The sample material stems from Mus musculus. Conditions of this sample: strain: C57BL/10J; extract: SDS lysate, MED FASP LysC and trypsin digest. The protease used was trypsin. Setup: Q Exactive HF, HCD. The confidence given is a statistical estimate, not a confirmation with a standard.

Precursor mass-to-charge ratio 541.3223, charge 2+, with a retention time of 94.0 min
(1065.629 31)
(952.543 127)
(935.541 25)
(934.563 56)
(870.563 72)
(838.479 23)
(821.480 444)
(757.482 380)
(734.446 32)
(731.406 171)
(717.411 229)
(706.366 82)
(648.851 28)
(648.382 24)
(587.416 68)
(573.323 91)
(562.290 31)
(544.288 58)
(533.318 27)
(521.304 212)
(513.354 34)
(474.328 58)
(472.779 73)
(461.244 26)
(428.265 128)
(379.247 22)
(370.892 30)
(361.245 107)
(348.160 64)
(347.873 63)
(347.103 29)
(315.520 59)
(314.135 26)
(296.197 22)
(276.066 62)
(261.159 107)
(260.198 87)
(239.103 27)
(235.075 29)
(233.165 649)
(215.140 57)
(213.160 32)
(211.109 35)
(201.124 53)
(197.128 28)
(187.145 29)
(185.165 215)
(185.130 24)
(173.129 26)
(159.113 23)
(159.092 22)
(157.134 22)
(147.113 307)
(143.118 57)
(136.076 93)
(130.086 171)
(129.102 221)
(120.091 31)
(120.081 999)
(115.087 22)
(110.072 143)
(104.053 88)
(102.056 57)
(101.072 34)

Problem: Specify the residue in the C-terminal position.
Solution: K = lysine.

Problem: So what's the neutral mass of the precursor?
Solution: 1080.630 Da, calculated as (m/z − 1.00728) × 2.

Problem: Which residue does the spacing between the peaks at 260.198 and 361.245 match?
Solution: Gap: 101.047 | Match: threonine (T) | Residue mass: 101.048

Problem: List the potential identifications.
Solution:
- FLSM(+15.99)LLTLK (confidence 0.99)

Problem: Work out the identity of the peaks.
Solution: 147.113 [y(1)]; 260.198 [y(2)]; 361.245 [y(3)]; 474.328 [y(4)]; 587.416 [y(5)]; 734.446 [y(6)]; 821.480 [y(7)]; 934.563 [y(8)]; 261.159 [b(2)]; 129.102 [y(1)-H2O]; 130.086 [y(1)-NH3]; 757.482 [y(7)-CH4SO]; 870.563 [y(8)-CH4SO]; 233.165 [a(2)]; 173.129 [internal LS-CO]; 187.145 [internal LT-CO]; 197.128 [internal LT-H2O]; 201.124 [internal LS]; 215.140 [internal LT]; 235.075 [internal SM(+15.99)]; 348.160 [internal LSM(+15.99)]; 461.244 [internal LSM(+15.99)L]; 104.053 [immonium M]; 120.081 [immonium F]

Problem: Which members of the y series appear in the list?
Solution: y1, y2, y3, y4, y5, y6, y7 and y8.

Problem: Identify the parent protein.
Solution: Long-chain-fatty-acid--CoA ligase ACSBG1 (Acsbg1, Q99PU5), residues 603 to 611.